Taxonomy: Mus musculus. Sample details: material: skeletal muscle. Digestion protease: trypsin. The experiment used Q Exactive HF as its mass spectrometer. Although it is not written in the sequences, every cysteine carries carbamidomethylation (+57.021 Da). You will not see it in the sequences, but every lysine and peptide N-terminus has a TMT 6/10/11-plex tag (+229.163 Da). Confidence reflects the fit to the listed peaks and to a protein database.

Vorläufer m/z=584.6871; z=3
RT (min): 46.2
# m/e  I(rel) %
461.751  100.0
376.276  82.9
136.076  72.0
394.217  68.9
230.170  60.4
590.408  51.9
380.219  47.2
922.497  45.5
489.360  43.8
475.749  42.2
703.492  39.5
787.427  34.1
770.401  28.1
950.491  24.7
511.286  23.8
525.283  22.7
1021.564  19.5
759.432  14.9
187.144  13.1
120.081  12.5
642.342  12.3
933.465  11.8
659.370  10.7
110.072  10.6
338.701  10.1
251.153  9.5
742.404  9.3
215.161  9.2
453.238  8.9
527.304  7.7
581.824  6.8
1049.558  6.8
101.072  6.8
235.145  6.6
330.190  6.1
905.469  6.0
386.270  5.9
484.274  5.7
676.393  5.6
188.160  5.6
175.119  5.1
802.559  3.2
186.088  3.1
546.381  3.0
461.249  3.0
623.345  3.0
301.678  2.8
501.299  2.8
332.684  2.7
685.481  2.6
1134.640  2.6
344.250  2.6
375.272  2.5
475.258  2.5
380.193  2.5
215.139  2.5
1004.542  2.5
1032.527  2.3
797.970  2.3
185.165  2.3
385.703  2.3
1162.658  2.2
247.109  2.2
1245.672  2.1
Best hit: RDTGQYVLTLK 99%
Modifications: only the fixed ones
Elemental formula: C73[13C]8H136N18[15N]2O22
Mass error: +2.7 ppm
Protein: Titin (Ttn, A2ASS6)
Location: 27644-27654
Species: Mus musculus
Measured neutral mass: 1751.039 Da
Explained peaks:
101.072,immonium Q
136.076,immonium Y
186.088,internal GQ
187.144,internal LT-28
215.139,internal LT
230.170,whole tag
251.153,b2^2+
301.678,b3^2+
330.190,b4^2+
376.276,y1
385.703,b5-17^2+
386.270,b1
394.217,b5^2+
475.749,b6^2+
484.274,b2-17
489.360,y2
501.299,b2
525.283,b7^2+
581.824,b8^2+
590.408,y3
623.345,b9-18^2+
642.342,b4-17
659.370,b4
685.481,y4-18
703.492,y4
759.432,a5
770.401,b5-17
787.427,b5
802.559,y5
922.497,a6
933.465,b6-17
950.491,b6
1021.564,a7
1032.527,b7-17
1049.558,b7
1245.672,b9-18